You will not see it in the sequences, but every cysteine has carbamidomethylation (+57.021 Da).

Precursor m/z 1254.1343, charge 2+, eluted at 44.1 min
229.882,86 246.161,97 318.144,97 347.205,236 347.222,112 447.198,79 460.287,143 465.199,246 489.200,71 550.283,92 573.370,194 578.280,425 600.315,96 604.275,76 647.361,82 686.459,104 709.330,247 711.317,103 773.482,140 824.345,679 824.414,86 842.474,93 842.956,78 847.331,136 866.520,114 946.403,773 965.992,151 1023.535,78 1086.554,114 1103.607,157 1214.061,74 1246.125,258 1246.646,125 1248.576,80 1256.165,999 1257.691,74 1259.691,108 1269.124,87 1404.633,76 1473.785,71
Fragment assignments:
| m/z | ion |
|---|---|
| 318.144 | b3-H2O |
| 347.205 | y3 |
| 460.287 | y4 |
| 465.199 | b4 |
| 489.200 | int. EIMD |
| 550.283 | a5 |
| 573.370 | y5 |
| 578.280 | b5 |
| 686.459 | y6 |
| 709.330 | b6 |
| 773.482 | y7 |
| 824.345 | b7 |
| 842.474 | y16^2+ |
| 1086.554 | y20^2+ |
| 1103.607 | y10 |
| 1248.576 | b11 |
| 1259.691 | y12 |
| 1473.785 | y14 |
Plausible peptides:
1. ATYEIMDPLDVGVNESSIILTAR	99%
Formula: C109H179N27O38S
Monoisotopic mass: 2506.2625 Da
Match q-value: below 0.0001
Measured neutral mass: 2506.254 Da
Order taken from the database: A1-Y3, P8-L9, D10-V11, G12-V13, N14-S16, T21-R23

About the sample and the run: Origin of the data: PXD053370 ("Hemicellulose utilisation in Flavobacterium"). The origin of the sample is Flavobacterium sp. F52. Sample conditions: material: whole cells; medium: minimal A medium with glucose. The digesting enzyme was trypsin. These spectra were measured on Orbitrap Fusion.